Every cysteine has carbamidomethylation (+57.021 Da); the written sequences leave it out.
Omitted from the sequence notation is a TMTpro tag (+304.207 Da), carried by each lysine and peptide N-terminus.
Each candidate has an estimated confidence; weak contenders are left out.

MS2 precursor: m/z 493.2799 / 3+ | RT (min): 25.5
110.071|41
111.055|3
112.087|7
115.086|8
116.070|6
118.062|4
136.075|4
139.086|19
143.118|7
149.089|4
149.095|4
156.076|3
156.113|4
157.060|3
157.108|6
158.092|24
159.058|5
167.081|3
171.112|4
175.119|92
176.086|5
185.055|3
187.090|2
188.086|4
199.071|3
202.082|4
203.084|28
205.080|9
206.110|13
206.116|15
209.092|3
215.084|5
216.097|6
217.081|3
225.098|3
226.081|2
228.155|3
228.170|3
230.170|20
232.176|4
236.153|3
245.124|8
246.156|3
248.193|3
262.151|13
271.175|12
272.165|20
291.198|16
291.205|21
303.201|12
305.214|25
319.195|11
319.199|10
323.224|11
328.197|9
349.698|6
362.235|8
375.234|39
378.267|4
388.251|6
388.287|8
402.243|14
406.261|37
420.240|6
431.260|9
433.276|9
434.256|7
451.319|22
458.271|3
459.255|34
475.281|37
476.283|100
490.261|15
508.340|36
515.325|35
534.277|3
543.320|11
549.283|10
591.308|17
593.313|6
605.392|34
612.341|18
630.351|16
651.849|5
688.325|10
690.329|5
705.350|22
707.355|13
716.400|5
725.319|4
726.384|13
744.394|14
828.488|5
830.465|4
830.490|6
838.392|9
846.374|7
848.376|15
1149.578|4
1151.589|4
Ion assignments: 110.071 -> immonium H, 272.165 -> b2^2, 303.201 -> y3^2, 305.214 -> intact tag, 378.267 -> a1, 406.261 -> b1, 451.319 -> y1, 459.255 -> y6-H2O^2, 508.340 -> y2, 515.325 -> a2, 543.320 -> b2, 605.392 -> y3, 612.341 -> b3-H2O, 630.351 -> b3, 716.400 -> a4, 726.384 -> b4-H2O, 744.394 -> b4, 830.465 -> y5-H2O
Putative IDs:
* THSNEPGK (99%)
Modified residues: only the fixed ones; Monoisotopic mass: 1476.8182 Da; Mass error: -0.2 ppm; Cleavages seen: 7 of 7; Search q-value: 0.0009; Observed mass: 1476.818 Da; Stretches of unproven order: none

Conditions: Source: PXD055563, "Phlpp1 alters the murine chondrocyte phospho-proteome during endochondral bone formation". Derived from Mus musculus. Experimental condition: material: chondrocytes; extract: total protein (unenriched); fraction: 12. Digestion: trypsin. The spectra were recorded on Orbitrap Fusion Lumos.